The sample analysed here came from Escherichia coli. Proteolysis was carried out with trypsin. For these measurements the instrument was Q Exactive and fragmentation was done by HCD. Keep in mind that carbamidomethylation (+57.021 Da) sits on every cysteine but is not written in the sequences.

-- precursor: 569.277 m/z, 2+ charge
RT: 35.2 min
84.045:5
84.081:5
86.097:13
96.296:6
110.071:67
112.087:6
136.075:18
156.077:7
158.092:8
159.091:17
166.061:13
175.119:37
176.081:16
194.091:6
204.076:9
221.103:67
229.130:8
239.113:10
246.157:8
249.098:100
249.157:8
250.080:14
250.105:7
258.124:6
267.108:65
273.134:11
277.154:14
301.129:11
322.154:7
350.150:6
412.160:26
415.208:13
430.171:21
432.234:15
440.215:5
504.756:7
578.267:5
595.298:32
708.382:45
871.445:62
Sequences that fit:
1. EHYLYWAR - 99%
Mods: none
Theoretical neutral mass: 1136.5403 Da
Protein match: Protein YiiM (yiiM, P32157)
Precursor neutral mass: 1136.539 Da
Peak labels:
84.045:5 [imm E-H2O]
84.081:5 [?]
86.097:13 [imm L/I]
96.296:6 [?]
110.071:67 [imm H]
112.087:6 [imm R-NH3]
136.075:18 [imm Y]
156.077:7 [?]
158.092:8 [y1-NH3]
159.091:17 [imm W]
166.061:13 [?]
175.119:37 [y1]
176.081:16 [?]
194.091:6 [?]
204.076:9 [?]
221.103:67 [?]
229.130:8 [y2-NH3]
239.113:10 [a2]
246.157:8 [y2]
249.098:100 [b2-H2O]
249.157:8 [?]
250.080:14 [?]
250.105:7 [?]
258.124:6 [internal WA]
267.108:65 [b2]
273.134:11 [internal HY-CO]
277.154:14 [internal YL]
301.129:11 [internal HY]
322.154:7 [internal YW-CO]
350.150:6 [internal YW]
412.160:26 [b3-H2O]
415.208:13 [y3-NH3]
430.171:21 [b3]
432.234:15 [y3]
440.215:5 [internal YLY]
504.756:7 [y7(2+)]
578.267:5 [y4-NH3]
595.298:32 [y4]
708.382:45 [y5]
871.445:62 [y6]